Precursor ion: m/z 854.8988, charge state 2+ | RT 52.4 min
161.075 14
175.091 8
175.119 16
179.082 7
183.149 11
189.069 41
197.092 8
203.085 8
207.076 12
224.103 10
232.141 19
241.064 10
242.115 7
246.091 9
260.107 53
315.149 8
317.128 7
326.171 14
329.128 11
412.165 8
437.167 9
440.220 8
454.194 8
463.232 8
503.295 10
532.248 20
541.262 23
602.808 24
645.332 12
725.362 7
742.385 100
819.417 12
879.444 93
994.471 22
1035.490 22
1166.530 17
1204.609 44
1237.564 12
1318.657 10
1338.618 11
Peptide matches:
#1 GMAMNPIDHPLGGGEGR | secure, 99%
Modified residues: none
Chemical formula: C70H113N23O23S2
Error: +0.5 ppm
Intensity explained: 69%
Neutral mass: 1707.783 Da
Order not fixed by the main ion series: G1-M2, P6-I7, G12-E15
Fragment ions:
161.075 14 a2
175.091 8 int. MA-28
175.119 16 y1
179.082 7 ?
183.149 11 ?
189.069 41 b2
197.092 8 ?
203.085 8 int. MA
207.076 12 ?
224.103 10 ?
232.141 19 y2
241.064 10 ?
242.115 7 ?
246.091 9 int. MN
260.107 53 b3
315.149 8 ?
317.128 7 int. AMN
326.171 14 int. PID
329.128 11 ?
412.165 8 ?
437.167 9 ?
440.220 8 ?
454.194 8 ?
463.232 8 int. PIDH
503.295 10 ?
532.248 20 y6
541.262 23 ?
602.808 24 y12^2
645.332 12 y7
725.362 7 ?
742.385 100 y8
819.417 12 ?
879.444 93 y9
994.471 22 y10
1035.490 22 ?
1166.530 17 ?
1204.609 44 y12
1237.564 12 ?
1318.657 10 y13
1338.618 11 ?

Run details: Source species: Treponema denticola ATCC 35405. Recorded for this sample: strain: ATCC 35405. The proteins underwent trypsin digestion. Fragment spectra were generated by HCD and measured on Q Exactive.